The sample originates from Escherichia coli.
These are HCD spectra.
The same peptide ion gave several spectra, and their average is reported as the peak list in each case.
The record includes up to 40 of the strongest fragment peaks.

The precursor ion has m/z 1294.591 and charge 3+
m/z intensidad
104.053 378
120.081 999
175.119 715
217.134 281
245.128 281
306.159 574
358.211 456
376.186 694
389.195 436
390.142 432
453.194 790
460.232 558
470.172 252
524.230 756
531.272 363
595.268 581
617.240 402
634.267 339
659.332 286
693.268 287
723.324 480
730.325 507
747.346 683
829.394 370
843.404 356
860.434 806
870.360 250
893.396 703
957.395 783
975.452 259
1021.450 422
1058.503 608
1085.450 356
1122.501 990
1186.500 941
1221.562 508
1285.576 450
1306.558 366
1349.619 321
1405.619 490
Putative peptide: SGMN[Deamidated]PFLLDSEDVFIDLLTDSGTGAVTQSM[Oxidation]QAAM[Oxidation]MR, probability 50%; or SGMN[Deamidated]PFLLDSEDVFIDLLTDSGTGAVTQSM[Oxidation]QAAMM[Oxidation]R, probability 35%
Localization is not certain.
Source protein: Tryptophanase (tnaA, P0A853)
Protein positions: 34-69
Taxon: Escherichia coli
Peak annotations for the first candidate: 175.119 y1 | 306.159 y2 | 453.194 y3 | 524.230 y4 | 595.268 y5 | 723.324 y6 | 870.360 y7 | 957.395 y8 | 1085.450 y9 | 1186.500 y10 | 1285.576 y11 | 389.195 y3-CH4SO | 460.232 y4-CH4SO | 531.272 y5-CH4SO | 659.332 y6-CH4SO | 893.396 y8-CH4SO | 1021.450 y9-CH4SO | 1122.501 y10-CH4SO | 1221.562 y11-CH4SO | 1349.619 y13-CH4SO | 470.172 b5-H2O | 617.240 b6-H2O | 730.325 b7-H2O | 843.404 b8-H2O | 217.134 PF-CO internal | 245.128 PF internal | 358.211 PFL internal | 376.186 FID internal | 104.053 M immonium | 120.081 F immonium